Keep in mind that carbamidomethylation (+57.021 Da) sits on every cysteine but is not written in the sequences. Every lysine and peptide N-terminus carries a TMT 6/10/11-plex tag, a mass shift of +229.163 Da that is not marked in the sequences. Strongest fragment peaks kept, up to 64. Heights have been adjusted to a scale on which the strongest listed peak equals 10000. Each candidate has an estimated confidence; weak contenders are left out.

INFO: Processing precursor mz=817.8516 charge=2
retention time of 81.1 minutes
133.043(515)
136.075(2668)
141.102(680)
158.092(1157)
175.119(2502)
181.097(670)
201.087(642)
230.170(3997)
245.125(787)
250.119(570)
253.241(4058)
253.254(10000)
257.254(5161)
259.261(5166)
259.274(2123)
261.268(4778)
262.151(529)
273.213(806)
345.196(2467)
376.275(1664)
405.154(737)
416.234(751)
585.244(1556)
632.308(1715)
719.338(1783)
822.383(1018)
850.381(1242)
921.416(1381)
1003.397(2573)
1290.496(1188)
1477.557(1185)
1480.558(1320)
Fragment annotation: y1 = 175.119, y2 = 262.151, y4 = 585.244, y8 = 1003.397, y11 = 1290.496, b1 = 345.196, b2 = 416.234, b4 = 632.308, b5 = 719.338, b6 = 850.381, b7 = 921.416, y1-NH3 = 158.092, y2-NH3 = 245.125, y3-NH3 = 405.154, a6 = 822.383, imm. C(cam) = 133.043, imm. Y = 136.075, whole tag = 230.170
Proposed peptide: DATDSMAEYCSR
Est. probability: 99%
Next best: none found
Modified residues: only the fixed ones
Elemental formula: C62[13C]4H104N17[15N]O26S2
Cleavages seen: 9 of 11
Neutral mass: 1633.689 Da
Order not fixed by the main ion series: T3-D4, Y9-C10

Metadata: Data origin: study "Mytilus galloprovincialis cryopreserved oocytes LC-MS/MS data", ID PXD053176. Species sampled: Mytilus galloprovincialis. Conditions of this sample: material: oocytes; multiplexed conditions: seawater control, DMSO 1.5 M, ethylene glycol 1.5 M, each cryoprotectant with flash freezing or monitored slow freezing; fraction: 1. The protease used was trypsin. Measured on LTQ Orbitrap Elite.